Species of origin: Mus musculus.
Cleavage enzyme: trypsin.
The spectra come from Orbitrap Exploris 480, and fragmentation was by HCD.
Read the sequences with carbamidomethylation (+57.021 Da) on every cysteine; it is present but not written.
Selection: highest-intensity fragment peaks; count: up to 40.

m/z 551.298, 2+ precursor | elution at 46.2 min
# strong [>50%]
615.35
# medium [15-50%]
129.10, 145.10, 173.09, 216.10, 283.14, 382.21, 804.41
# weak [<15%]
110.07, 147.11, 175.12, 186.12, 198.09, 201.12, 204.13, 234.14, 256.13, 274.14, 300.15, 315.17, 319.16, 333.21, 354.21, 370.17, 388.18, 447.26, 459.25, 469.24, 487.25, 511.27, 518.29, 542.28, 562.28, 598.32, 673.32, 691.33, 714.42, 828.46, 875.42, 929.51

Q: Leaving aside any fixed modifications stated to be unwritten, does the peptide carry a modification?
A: No.

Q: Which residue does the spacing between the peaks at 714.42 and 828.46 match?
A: The two peaks differ by 114.04; this matches asparagine (N), residue mass 114.04.

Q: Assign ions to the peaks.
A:
147.11 y1
234.14 y2
333.21 y3
447.26 y4
518.29 y5
615.35 y6
714.42 y7
828.46 y8
929.51 y9
173.09 b2
274.14 b3
388.18 b4
487.25 b5
129.10 y1-H2O
598.32 y6-NH3
256.13 b3-H2O
370.17 b4-H2O
469.24 b5-H2O
145.10 a2
459.25 a5
198.09 int. TN-H2O
216.10 int. TN
283.14 int. PAN
315.17 int. TNV
382.21 int. NVPA

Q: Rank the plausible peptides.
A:
- TATNVPANVSK | near certain, 99%

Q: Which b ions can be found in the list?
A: b2, b3, b4 and b5.

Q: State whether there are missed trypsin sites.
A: No site was missed.

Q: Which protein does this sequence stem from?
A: RalBP1-associated Eps domain-containing protein 1 (Reps1, O54916), residues 680 to 690.

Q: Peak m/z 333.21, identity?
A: m/z 333.21: y3, the last 3 residues (VSK), charge 1+.